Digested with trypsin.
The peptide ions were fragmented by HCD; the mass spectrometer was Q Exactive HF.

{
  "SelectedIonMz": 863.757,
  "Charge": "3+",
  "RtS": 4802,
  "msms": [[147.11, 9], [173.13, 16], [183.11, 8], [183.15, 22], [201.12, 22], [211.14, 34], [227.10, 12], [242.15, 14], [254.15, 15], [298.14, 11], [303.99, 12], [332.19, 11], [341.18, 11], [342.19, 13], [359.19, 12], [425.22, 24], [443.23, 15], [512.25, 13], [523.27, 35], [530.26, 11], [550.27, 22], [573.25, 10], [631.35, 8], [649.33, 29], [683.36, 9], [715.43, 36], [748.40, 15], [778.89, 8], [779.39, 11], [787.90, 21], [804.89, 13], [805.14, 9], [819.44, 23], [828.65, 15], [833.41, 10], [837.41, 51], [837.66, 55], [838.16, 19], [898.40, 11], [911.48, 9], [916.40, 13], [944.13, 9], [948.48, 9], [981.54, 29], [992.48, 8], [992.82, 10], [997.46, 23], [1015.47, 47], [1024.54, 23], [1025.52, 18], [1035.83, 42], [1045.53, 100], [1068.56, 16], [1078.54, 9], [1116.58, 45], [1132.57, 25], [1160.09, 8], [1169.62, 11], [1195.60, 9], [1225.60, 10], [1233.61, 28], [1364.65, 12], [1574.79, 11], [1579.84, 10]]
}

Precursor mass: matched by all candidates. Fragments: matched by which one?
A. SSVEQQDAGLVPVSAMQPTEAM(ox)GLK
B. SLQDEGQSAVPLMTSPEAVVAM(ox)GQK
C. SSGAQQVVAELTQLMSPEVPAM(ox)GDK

Choose B, SLQDEGQSAVPLMTSPEAVVAM(ox)GQK.

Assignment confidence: 0.99
Ion assignments: y1 +K 147.11, y3 +GQ 332.19, y5 +AM(ox) 550.27, y6 +V 649.33, y7 +V 748.40, y8 +A 819.44, y9 +E 948.48, y10 +P 1045.53, y10^2 523.27, y11 +S 1132.57, y12 +T 1233.61, y13 +M 1364.65, y15 +PL 1574.79, y15^2 787.90, b2 +SL 201.12, b5 +QDE 573.25, b9 916.40, b10 +V 1015.47, b12 +PL 1225.60, y10-64 981.54, y12-64 1169.62, y15-18^2 778.89, y15-17^2 779.39, b2-18 183.11, b9-18 898.40, b10-18 997.46, a2 173.13, int(PL-28) 183.15, int(PL) 211.14, int(PE) 227.10, int(LQ) 242.15, int(PEA) 298.14, int(PLM) 342.19, int(PLMT) 443.23, int(PLMTS) 530.26